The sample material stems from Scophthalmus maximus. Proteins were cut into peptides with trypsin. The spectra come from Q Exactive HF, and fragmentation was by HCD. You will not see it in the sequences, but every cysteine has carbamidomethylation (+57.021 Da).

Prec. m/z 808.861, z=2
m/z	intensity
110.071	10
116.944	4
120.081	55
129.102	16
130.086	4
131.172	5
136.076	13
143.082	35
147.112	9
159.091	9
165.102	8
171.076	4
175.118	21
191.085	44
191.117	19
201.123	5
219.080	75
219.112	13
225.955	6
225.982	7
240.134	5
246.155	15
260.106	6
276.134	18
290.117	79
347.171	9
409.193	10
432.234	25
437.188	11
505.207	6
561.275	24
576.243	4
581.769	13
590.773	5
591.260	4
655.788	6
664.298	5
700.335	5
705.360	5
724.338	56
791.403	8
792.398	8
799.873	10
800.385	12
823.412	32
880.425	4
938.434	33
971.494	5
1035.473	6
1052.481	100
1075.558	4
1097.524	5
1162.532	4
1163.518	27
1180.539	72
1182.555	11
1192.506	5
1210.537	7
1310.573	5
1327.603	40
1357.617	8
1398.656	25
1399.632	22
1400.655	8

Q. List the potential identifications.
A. SMAFQNDVYEWAR
How sure: 99%

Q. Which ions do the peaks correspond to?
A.
y1	175.12
y2	246.16
y3	432.23
y4	561.28
y5	724.34
y6	823.41
y7	938.43
y8	1052.48
y9	1180.54
y9++	590.77
y10	1327.60
y10++	664.30
y11	1398.66
b2	219.08
b3	290.12
b4	437.19
y9-H2O	1162.53
y9-NH3	1163.52
y9-H2O++	581.77
y10-NH3	1310.57
y10-NH3++	655.79
a2	191.09
a4	409.19
int AF-CO	191.12
int AF	219.11
int FQ	276.13
int AFQ	347.17
int FQND	505.21
immonium F	120.08
immonium Y	136.08
immonium W	159.09

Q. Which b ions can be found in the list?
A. b2, b3 and b4.

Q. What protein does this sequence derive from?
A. tRNA (uracil(54)-C(5))-methyltransferase (SMAX5B_018087, A0A2U9CDS3), residues 459 to 471; it is shared, with other genes numbering 2.

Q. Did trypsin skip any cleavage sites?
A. No missed cleavages.

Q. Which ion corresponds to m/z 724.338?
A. The peak at m/z 724.338 is y5: the last 5 residues (YEWAR), charge 1+.